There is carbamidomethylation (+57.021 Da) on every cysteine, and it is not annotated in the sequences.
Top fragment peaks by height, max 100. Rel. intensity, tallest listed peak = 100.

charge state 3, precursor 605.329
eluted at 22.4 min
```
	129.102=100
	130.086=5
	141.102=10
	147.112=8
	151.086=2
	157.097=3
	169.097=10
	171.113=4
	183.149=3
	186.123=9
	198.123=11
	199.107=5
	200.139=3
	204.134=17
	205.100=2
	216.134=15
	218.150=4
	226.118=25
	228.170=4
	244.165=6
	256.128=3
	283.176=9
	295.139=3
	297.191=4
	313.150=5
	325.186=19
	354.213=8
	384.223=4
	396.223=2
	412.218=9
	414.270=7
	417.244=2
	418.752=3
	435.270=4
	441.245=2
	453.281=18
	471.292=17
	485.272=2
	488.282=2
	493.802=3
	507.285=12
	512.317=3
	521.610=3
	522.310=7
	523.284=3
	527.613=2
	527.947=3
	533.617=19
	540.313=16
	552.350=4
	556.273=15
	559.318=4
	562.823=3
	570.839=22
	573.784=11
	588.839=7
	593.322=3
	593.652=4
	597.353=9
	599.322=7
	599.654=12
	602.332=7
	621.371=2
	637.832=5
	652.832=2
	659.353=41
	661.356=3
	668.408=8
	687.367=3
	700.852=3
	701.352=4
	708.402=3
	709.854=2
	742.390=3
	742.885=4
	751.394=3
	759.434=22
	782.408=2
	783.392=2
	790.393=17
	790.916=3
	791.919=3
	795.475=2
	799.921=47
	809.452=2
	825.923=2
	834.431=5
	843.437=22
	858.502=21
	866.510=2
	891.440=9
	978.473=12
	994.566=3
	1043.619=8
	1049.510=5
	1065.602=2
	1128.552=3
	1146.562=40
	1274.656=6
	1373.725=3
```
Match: KSPQVKPASTMGMGPLGK - 99%
Mods: none
Theoretical neutral mass: 1812.9590 Da
From protein: Treacle protein (TCOF1, Q13428)
Organism: Homo sapiens
Peak identities: y1-H2O (129.102), y16++ (799.921), y7 (659.353), y12 (1146.562), internal-PQ (226.118), y17++ (843.437), internal-PQV (325.186), y16+++ (533.617), internal-PQVK (453.281), y5 (471.292), y2 (204.134), y8 (790.393), b5 (540.313), b2 (216.134), y10 (978.473), prec-NH3+++ (599.654), y12++ (573.784), b2-H2O (198.123), internal-PA-CO (141.102), internal-PA (169.097), internal-SPQV (412.218), y2-H2O (186.123), y9 (891.440), y1 (147.112), b6 (668.408), prec-H2O+++ (599.322), y6 (602.332), y4 (414.270), y13 (1274.656), y11 (1049.510), b17++ (834.431), y13++ (637.832), internal-SPQ (313.150), y1-NH3 (130.086), b2-NH3 (199.107), internal-LG (171.113), internal-VK (228.170), internal-KPAS (384.223), b14++ isotope (701.352), y15-NH3++ (742.885), internal-KPA (297.191), y14 (1373.725), y12-H2O (1128.552), b14++ (700.852), internal-PAS (256.128), b5-NH3 (523.284), y15-H2O++ (742.390), y15++ (751.394), y16-H2O++ (790.916), a5 (512.317), y14++ (687.367), internal-SPQ-H2O (295.139), b8++ (418.752), b3++ (157.097), b4 (441.245), internal-PQVKPA (621.371), b17-NH3++ (825.923)

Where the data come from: The sample was sourced from Homo sapiens. The data were collected using HCD fragmentation.